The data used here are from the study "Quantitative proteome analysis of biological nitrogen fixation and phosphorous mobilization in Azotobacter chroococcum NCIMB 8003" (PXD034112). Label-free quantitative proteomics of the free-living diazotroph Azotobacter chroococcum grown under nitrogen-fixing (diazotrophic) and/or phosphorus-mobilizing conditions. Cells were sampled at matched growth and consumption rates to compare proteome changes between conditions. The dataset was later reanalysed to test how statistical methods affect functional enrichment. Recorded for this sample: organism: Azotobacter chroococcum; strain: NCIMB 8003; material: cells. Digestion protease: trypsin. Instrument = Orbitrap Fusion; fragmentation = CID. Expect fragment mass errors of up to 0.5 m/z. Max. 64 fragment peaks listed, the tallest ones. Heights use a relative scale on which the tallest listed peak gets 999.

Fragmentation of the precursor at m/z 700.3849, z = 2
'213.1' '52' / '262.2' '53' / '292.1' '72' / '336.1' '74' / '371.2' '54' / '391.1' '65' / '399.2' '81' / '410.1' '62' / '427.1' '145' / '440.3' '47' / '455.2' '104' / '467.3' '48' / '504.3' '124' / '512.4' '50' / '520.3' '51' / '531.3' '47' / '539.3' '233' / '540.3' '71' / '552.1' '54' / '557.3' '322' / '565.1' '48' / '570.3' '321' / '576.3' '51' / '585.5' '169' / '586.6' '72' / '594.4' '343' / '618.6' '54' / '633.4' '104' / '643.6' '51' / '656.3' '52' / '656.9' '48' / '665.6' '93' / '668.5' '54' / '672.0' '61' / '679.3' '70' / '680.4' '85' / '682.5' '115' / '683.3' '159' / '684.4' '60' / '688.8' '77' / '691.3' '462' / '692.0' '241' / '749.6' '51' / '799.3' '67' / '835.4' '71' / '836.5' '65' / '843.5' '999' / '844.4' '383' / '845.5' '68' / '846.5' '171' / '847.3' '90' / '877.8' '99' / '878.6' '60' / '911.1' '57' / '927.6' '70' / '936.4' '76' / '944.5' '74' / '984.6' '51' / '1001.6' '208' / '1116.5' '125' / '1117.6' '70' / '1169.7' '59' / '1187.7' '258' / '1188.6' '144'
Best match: LVADGTPLELESR, 99%
Mods: none
Molecular formula: C60H102N16O22
Calculated mass: 1398.7355 Da
Mass error: +14.1 ppm
Neutral mass: 1398.755 Da
Order not shown by the fragments: L1-V2, P7-L8, S12-R13
Interpreted peaks:
'213.1' '52' b2 / '262.2' '53' y2 / '292.1' '72' ? / '336.1' '74' ? / '371.2' '54' a4 / '391.1' '65' y3 / '399.2' '81' b4 / '410.1' '62' ? / '427.1' '145' ? / '440.3' '47' ? / '455.2' '104' ? / '467.3' '48' ? / '504.3' '124' y4 / '512.4' '50' ? / '520.3' '51' ? / '531.3' '47' ? / '539.3' '233' b6-H2O / '540.3' '71' b6-H2O M+1 / '552.1' '54' ? / '557.3' '322' b6 / '565.1' '48' ? / '570.3' '321' ? / '576.3' '51' ? / '585.5' '169' y11-H2O++ / '586.6' '72' ? / '594.4' '343' y11++ / '618.6' '54' ? / '633.4' '104' y5 / '643.6' '51' ? / '656.3' '52' ? / '656.9' '48' ? / '665.6' '93' ? / '668.5' '54' ? / '672.0' '61' ? / '679.3' '70' ? / '680.4' '85' ? / '682.5' '115' ? / '683.3' '159' ? / '684.4' '60' ? / '688.8' '77' ? / '691.3' '462' parent-H2O++ / '692.0' '241' ? / '749.6' '51' ? / '799.3' '67' ? / '835.4' '71' ? / '836.5' '65' ? / '843.5' '999' y7 / '844.4' '383' y7 M+1 / '845.5' '68' ? / '846.5' '171' ? / '847.3' '90' ? / '877.8' '99' ? / '878.6' '60' ? / '911.1' '57' ? / '927.6' '70' y8-NH3 / '936.4' '76' ? / '944.5' '74' y8 / '984.6' '51' y9-NH3 / '1001.6' '208' y9 / '1116.5' '125' y10 / '1117.6' '70' y10 M+1 / '1169.7' '59' ? / '1187.7' '258' y11 / '1188.6' '144' y11 M+1